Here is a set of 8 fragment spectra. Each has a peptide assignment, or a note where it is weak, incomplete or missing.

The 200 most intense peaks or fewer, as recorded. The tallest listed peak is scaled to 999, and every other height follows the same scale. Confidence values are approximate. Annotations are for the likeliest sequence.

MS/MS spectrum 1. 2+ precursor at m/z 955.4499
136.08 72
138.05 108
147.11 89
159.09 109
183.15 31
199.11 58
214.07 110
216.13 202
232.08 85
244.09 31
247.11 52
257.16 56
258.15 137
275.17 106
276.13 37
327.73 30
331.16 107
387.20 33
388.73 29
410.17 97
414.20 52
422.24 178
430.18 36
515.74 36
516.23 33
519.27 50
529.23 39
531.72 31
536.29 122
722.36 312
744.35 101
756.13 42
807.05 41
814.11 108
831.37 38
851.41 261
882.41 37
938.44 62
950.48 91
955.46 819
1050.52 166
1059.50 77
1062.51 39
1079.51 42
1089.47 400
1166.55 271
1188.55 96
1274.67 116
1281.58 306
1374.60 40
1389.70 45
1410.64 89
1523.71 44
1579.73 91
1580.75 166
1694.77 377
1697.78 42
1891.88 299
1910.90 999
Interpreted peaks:
* 147.11 = y1 +K
* 275.17 = y2 +Q
* 422.24 = y3 +F
* 536.29 = y4 +N
* 722.36 = y5 +W
* 851.41 = y6 +E
* 950.48 = y7 +V
* 1079.51 = y8 +E
* 1166.55 = y9 +S
* 1281.58 = y10 +D
* 1579.73 = y13 +GLQ
* 1694.77 = y14 +N(deam)
* 216.13 = b2 +SK
* 331.16 = b3 +N(deam)
* 744.35 = b7
* 1059.50 = b10 +SEV
* 1188.55 = b11 +E
* 1374.60 = b12 +W
* 882.41 = b15++ +NFQ
* 257.16 = y2-H2O
* 258.15 = y2-NH3
* 519.27 = y4-NH3
* 199.11 = b2-NH3
* 244.09 = internal QD
* 276.13 = internal FQ
* 414.20 = internal N(deam)GLQ
* 159.09 = W immonium
* 1580.75 = y13 isotope
Peptide: SKN(deam)GLQDSEVEWNFQK [80%]; else SKNGLQ(deam)DSEVEWNFQK [15%]

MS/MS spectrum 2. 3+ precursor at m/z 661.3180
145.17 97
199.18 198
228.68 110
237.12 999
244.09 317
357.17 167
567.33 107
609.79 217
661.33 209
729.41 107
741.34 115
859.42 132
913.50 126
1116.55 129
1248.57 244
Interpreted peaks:
* 741.34 = y7
* 1248.57 = y11
* 859.42 = y15++
* 237.12 = a2
* 244.09 = internal DQ
Peptide: TYDQLISEYKN(deam)GSFTSK [55%]

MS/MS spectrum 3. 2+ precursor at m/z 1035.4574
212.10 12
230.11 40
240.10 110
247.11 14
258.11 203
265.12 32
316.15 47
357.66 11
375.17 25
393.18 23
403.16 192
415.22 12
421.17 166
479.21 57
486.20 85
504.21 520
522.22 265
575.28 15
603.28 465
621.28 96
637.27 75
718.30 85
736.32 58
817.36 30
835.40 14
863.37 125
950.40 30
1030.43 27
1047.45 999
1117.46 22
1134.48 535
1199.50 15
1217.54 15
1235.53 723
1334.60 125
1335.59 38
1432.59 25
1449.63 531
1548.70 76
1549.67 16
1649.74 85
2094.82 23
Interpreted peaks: none
Peptide: unidentified

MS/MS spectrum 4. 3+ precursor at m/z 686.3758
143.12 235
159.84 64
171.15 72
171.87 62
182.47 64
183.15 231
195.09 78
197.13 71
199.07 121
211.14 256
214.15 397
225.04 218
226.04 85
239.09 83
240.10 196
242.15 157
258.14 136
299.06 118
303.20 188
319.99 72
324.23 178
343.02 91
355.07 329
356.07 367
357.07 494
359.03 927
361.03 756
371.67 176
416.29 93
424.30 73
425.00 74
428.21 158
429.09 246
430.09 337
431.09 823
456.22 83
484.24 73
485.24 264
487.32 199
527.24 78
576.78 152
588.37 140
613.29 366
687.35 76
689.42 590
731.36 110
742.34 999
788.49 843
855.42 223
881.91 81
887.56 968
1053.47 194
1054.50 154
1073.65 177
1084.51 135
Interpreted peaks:
* 303.20 = y3 +GVK
* 416.29 = y4 +L
* 487.32 = y5 +A
* 588.37 = y6 +T
* 689.42 = y7 +T
* 788.49 = y8 +V
* 887.56 = y9 +V
* 1073.65 = y11 +SV
* 242.15 = b2 +(cam)-LA
* 485.24 = b5 +GDA
* 613.29 = b6 +Q
* 742.34 = b7 +E
* 855.42 = b8 +L
* 1053.47 = b10-H2O
* 143.12 = a1
* 214.15 = a2
Peptide: (cam)-LAGDAQELESVVVTTALGVK [55%]; else LAGD(cam)AQELESVVVTTALGVK [15%]

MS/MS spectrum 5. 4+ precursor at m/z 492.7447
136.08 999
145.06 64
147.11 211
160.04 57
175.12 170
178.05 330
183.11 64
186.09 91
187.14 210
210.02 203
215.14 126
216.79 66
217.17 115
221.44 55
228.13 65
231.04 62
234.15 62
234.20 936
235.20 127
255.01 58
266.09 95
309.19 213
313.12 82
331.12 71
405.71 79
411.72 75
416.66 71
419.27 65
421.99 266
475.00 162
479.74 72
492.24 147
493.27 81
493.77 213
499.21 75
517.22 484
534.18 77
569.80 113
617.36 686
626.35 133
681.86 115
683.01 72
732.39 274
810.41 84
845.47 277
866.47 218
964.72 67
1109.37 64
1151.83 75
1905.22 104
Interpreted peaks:
* 147.11 = y1 +K
* 419.27 = y4 +SGK
* 617.36 = y6 +PT
* 309.19 = y6++
* 732.39 = y7 +D
* 845.47 = y8 +L
* 517.22 = b5
* 499.21 = b5-H2O
* 145.06 = internal GS
* 187.14 = internal TI-CO
* 215.14 = internal TI
* 331.12 = internal N(deam)GGT
* 136.08 = Y immonium
Peptide: KDGSEYN(deam)GGTILDPTSGKK [90%]

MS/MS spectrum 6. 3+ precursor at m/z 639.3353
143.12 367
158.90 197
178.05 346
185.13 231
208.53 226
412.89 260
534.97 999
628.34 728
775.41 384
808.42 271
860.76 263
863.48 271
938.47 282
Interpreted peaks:
* 808.42 = y13++
* 185.13 = b2 +AL
Peptide: ALDMSTEKPYYVTRLK as its M+1 isotope [55%]

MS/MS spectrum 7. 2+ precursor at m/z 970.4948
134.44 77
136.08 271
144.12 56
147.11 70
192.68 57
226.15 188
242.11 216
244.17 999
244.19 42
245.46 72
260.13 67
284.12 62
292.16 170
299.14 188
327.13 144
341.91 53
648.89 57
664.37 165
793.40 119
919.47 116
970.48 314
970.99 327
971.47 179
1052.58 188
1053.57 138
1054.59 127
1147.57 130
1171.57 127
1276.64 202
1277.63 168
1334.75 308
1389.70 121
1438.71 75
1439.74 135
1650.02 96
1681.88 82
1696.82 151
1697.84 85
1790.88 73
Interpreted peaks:
* 147.11 = y1 +K
* 244.17 = y2 +P
* 919.47 = y9
* 1147.57 = y11 +DL
* 1276.64 = y12 +E
* 1389.70 = y13 +L
* 260.13 = b2 +(cam)-TT
* 664.37 = b5 +YKL
* 793.40 = b6 +E
* 1696.82 = b15
* 226.15 = y2-H2O
* 242.11 = b2-H2O
* 284.12 = internal ADP
* 292.16 = internal YK
* 136.08 = Y immonium
Peptide: (cam)-TTYKLEDLSTITSADPK [40%]

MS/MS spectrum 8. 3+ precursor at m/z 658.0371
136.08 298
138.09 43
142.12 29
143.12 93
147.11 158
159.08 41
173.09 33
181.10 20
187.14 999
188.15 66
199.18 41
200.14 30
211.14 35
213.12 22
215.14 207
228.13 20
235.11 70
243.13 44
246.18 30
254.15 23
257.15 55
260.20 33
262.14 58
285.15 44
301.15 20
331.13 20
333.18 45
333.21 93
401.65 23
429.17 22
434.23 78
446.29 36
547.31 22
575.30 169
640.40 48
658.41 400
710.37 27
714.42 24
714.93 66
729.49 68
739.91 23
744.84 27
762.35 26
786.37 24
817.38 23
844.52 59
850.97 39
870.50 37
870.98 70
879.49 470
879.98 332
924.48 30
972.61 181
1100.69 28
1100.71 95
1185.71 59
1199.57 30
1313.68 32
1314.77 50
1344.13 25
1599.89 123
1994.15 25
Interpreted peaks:
* 147.11 = y1 +K
* 246.18 = y2 +V
* 333.21 = y3 +S
* 446.29 = y4 +I
* 729.49 = y7 +GLL
* 844.52 = y8 +D
* 972.61 = y9 +K
* 1185.71 = y11 +NV
* 1314.77 = y12 +E
* 714.42 = y13++ +L
* 1599.89 = y15 +GD
* 850.97 = y16++ +T
* 879.49 = y17++ +G
* 215.14 = b2 +TL
* 870.50 = y17-H2O++
* 870.98 = y17-NH3++
* 254.15 = b3-H2O
* 187.14 = a2
* 159.08 = internal GT
* 243.13 = internal LE
* 301.15 = internal KDG
* 331.13 = internal GTGD
* 188.15 = a2 isotope
* 879.98 = y17++ isotope
Peptide: TLGTGDLENVKDGLLISVK [75%]

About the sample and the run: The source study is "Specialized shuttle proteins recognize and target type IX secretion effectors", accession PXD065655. The origin of the sample is Flavobacterium johnsoniae. The study asks which PorP/SprF-like shuttle proteins recognize Type B C-terminal domains (CTDs) of type IX secretion substrates in Flavobacterium johnsoniae. Strains producing sfGFP fused to various CTDs, or periplasmic sfGFP as a control, were cross-linked and anti-GFP pull-downs were analysed by label-free quantitative proteomics, with three biological replicates each injected three times. Cells cross-linked with DSSO, lysed in DDM, anti-GFP agarose pull-down, short SDS-PAGE stacking, in-gel trypsin digest; nanoLC C18 50 cm, Q Exactive Plus, data-dependent top-10 HCD, label-free quantification. The sample was digested using trypsin. MS used: Q Exactive Plus. Multiply charged fragments may be listed at their singly charged m/z, since the data were charge-deconvoluted.